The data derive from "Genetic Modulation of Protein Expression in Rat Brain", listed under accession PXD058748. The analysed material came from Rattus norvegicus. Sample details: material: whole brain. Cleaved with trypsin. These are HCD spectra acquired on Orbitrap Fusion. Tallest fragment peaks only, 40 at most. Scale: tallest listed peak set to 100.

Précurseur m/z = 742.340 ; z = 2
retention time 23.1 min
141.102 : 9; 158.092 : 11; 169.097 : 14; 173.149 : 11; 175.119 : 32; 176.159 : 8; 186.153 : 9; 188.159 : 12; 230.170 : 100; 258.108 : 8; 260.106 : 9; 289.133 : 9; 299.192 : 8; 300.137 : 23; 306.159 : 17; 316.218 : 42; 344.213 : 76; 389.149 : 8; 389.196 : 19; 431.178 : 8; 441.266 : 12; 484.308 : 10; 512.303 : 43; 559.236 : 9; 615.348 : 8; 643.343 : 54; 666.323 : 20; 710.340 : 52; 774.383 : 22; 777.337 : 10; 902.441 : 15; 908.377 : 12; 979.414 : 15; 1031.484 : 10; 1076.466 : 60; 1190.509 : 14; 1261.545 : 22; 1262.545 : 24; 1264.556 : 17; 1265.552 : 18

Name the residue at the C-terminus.
R, arginine.

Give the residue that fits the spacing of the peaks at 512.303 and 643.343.
The gap equals 131.040 and corresponds to methionine (M), which has a residue mass of 131.040.

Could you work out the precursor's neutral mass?
1482.665 Da, calculated as (m/z − 1.00728) × 2.

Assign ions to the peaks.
{"175.119": "y1", "306.159": "y2", "344.213": "b1", "441.266": "b2", "512.303": "b3", "643.343": "b4", "774.383": "b5", "902.441": "b6", "1031.484": "b7", "158.092": "y1-NH3", "289.133": "y2-NH3", "389.196": "y3-CH4SO", "777.337": "y6-CH4SO", "908.377": "y7-CH4SO", "979.414": "y8-CH4SO", "1076.466": "y9-CH4SO", "316.218": "a1", "484.308": "a3", "615.348": "a4", "710.340": "p-CH4SO^2", "141.102": "PA-CO internal", "169.097": "PA internal", "258.108": "QE internal", "260.106": "MQ internal", "300.137": "PAM internal", "389.149": "MQE internal", "431.178": "PAMM internal", "559.236": "PAMMQ internal", "230.170": "cleaved tag"}

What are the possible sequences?
[+229.1629]-NPAMMQEM[+15.9949]MR
Match probability: 98%

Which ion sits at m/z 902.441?
The peak at m/z 902.441 is the ion b6, which here means the first 6 residues (NPAMMQ), charge 1+.